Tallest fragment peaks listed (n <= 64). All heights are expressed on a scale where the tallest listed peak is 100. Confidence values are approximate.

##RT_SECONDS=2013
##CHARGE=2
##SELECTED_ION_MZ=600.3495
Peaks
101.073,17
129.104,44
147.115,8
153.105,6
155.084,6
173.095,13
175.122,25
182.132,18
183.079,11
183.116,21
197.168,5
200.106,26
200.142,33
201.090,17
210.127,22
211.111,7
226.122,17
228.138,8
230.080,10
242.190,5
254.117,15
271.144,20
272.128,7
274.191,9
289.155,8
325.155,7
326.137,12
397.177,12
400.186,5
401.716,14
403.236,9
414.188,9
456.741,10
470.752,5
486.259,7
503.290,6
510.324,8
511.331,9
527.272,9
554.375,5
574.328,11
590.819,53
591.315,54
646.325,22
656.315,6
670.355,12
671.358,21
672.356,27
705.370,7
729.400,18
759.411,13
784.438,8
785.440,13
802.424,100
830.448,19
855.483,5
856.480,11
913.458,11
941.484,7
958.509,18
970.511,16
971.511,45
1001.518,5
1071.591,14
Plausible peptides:
- KLQALGADVER, probability 90%
Modifications: none; Molecular formula: C51H90N16O17; Precursor mass error: +14.5 ppm; Share of listed intensity explained: 16%; Cleavages seen: 7 of 10; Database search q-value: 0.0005; Precursor neutral mass: 1198.684 Da
Peak labels: y1 175.12, y3 403.24, y6 646.33, y7 759.41, y8 830.45, y9 958.51, y10 1071.59, b2 242.19, b5 554.38, y9-NH3 941.48, y9-H2O²⁺ 470.75, imm(Q) 101.07
Likely co-fragmented peptide: EAAQPMANIEK, charge 2, m/z 601.31; its peaks: y1 147.12, b2 201.09, b3 272.13, b4 400.19, y4 503.29, y5 574.33, y6 705.37, y7 802.42, y9 1001.52

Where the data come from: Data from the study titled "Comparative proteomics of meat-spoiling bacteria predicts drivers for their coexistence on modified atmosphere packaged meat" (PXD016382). The sample: material: bacterial cells; medium: meat simulation medium; time: exponential growth phase. Digestion of the proteins employed trypsin. For these measurements the instrument was Q Exactive HF-X and fragmentation was done by HCD.